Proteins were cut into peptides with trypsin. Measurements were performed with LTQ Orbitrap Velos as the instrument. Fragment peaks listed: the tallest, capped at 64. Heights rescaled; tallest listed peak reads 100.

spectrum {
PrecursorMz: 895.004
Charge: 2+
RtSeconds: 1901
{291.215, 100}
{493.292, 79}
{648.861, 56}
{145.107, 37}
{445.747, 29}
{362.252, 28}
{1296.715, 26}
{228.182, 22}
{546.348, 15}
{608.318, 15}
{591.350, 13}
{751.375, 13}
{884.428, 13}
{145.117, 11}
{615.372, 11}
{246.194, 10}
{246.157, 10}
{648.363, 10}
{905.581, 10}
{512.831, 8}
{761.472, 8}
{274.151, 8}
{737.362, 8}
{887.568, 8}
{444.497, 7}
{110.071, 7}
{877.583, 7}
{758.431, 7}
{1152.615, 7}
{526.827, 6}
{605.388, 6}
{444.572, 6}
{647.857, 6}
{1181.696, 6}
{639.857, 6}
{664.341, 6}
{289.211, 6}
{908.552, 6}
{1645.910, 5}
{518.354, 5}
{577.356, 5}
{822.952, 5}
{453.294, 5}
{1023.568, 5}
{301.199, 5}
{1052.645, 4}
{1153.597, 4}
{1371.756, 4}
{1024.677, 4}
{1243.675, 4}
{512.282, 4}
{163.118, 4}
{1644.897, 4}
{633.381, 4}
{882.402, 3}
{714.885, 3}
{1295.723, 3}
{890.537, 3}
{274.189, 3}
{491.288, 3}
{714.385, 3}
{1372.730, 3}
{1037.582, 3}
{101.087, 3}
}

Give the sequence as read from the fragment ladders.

At charge 2+, a precursor m/z of 895.004 gives a neutral mass of 1787.993 Da.

y series, read from the C-terminus, starting from water plus a proton (19.018):
y1 291.215: +272.197 = K(+144.10)
y2 362.252: +71.037 = A
y3 493.292: +131.040 = M
y4 608.318: +115.026 = D
y5 737.362: +129.044 = E
y6 884.428: +147.066 = F
From the final y ion to the whole peptide (MH+): 904.57 = an unread stretch

b ladder, starting at 1.007 for a proton, read from the N-terminus:
b1 274.151: +273.144 = E with the terminal +144.10
b2 546.348: +272.197 = K(+144.10)
b3 633.381: +87.033 = S
b4 905.581: +272.200 = K(+144.10)
b5 1052.645: +147.064 = F
b6 1181.696: +129.051 = E
b7 1296.715: +115.019 = D
From the last b ion to the whole peptide (MH+ - H2O): 474.28 = an unread stretch

The peptide that matches is [iTRAQ4plex]-EK[iTRAQ4plex]SK[iTRAQ4plex]FEDMAK[iTRAQ4plex], with a calculated mass of 1787.994 Da.

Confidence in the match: 99%
Fragment annotation:
145.11 → whole tag
246.16 → a1
274.15 → b1
274.19 → y1-NH3
291.22 → y1
362.25 → y2
493.29 → y3
518.35 → a2
526.83 → b5(2+)
546.35 → b2
591.35 → b6(2+)
605.39 → a3
608.32 → y4
615.37 → b3-H2O
633.38 → b3
639.86 → b7-H2O(2+)
648.86 → b7(2+)
664.34 → internal-K[iTRAQ4plex]FED
714.39 → b8(2+)
714.89 → b8(2+) iso1
737.36 → y5
758.43 → y9(2+)
877.58 → a4
884.43 → y6
887.57 → b4-H2O
905.58 → b4
1052.65 → b5
1181.70 → b6
1296.72 → b7